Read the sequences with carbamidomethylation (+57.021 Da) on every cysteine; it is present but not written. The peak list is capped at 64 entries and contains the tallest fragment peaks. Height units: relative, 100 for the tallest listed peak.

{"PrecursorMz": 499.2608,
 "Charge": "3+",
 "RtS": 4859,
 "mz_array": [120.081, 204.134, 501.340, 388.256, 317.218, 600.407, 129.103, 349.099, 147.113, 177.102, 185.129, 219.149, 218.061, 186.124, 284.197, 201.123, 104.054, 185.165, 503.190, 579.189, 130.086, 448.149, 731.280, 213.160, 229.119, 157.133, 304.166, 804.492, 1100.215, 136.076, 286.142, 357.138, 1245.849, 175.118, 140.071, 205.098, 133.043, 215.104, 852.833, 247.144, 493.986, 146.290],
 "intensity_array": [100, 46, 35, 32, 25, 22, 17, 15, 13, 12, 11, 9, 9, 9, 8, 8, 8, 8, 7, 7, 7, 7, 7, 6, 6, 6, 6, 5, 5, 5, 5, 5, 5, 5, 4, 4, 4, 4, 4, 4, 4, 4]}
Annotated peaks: 147.113 y(1) +K | 204.134 y(2) +G | 317.218 y(3) +L | 388.256 y(4) +A | 501.340 y(5) +L | 600.407 y(6) +V | 804.492 y(8) +GF | 448.149 b(4) | 579.189 b(5) +M | 129.103 y(1)-H2O | 130.086 y(1)-NH3 | 186.124 y(2)-H2O | 731.280 b(7)-H2O | 157.133 internal-LA-CO | 177.102 internal-GF-CO | 185.129 internal-LA | 185.165 internal-VL-CO | 205.098 internal-GF | 213.160 internal-VL | 218.061 internal-CG | 219.149 internal-FV-CO | 247.144 internal-FV | 284.197 internal-VLA | 304.166 internal-GFV | 349.099 internal-CGM | 104.054 imm(M) | 120.081 imm(F) | 133.043 imm(C(cam))
Shortlist:
#1 TECGMLGFVLALGK: 99%
Mods: only the fixed ones
Monoisotopic mass: 1494.7575 Da
Error: +2.1 ppm
Matched intensity: 86%
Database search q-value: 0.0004

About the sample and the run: Proteolytic enzyme: trypsin. Frag. method: HCD.